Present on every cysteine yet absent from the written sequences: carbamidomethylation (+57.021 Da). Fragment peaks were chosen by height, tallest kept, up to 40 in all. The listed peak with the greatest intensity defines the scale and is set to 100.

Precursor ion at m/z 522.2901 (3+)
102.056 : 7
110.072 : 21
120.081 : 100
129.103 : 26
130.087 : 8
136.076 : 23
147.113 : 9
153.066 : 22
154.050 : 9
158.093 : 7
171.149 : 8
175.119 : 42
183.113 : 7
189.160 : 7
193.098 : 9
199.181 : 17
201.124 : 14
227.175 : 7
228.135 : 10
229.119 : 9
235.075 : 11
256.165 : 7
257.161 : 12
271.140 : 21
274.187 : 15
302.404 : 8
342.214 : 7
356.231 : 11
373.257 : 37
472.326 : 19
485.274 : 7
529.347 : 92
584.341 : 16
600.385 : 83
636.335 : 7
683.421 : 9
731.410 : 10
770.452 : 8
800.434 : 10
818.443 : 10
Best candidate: LK(gg)EVFSM(ox)AGVVVR, secure, 99%
Mods: a diglycine remnant of ubiquitin on K2 and oxidation on M7; Formula: C69H117N19O20S; Calculated mass: 1563.8443 Da; Precursor error: +2.7 ppm; Intensity explained: 72%; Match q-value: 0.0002; Taxon: Homo sapiens; Observed mass: 1563.848 Da; Order taken from the database: L1-K2
Peak annotations: 102.056 = imm E | 120.081 = imm F | 158.093 = y1-NH3 | 175.119 = y1 | 201.124 = int. EV-CO | 228.135 = int. AGV | 229.119 = int. EV | 235.075 = int. SM(ox) | 256.165 = int. GVV | 257.161 = y2-NH3 | 274.187 = y2 | 356.231 = b2 | 373.257 = y3 | 472.326 = y4 | 485.274 = b3 | 529.347 = y5 | 584.341 = b4 | 600.385 = y6 | 683.421 = y7-CH4SO | 731.410 = b5 | 770.452 = y8-CH4SO | 800.434 = b6-H2O | 818.443 = b6

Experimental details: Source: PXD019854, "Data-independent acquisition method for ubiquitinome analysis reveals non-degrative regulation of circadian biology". The sample is from Homo sapiens. Conditions of this sample: strain: U2OS; material: cells; treatment: MG132 (proteasome inhibitor); dose: 10 µM; time: 4 h; medium: DMEM with 10% fetal bovine serum; extract: diGly (K-ε-GG) antibody enrichment; fraction: pool P1. Proteins were proteolysed with trypsin. The mass spectrometer used was Q Exactive, with HCD as the fragmentation method.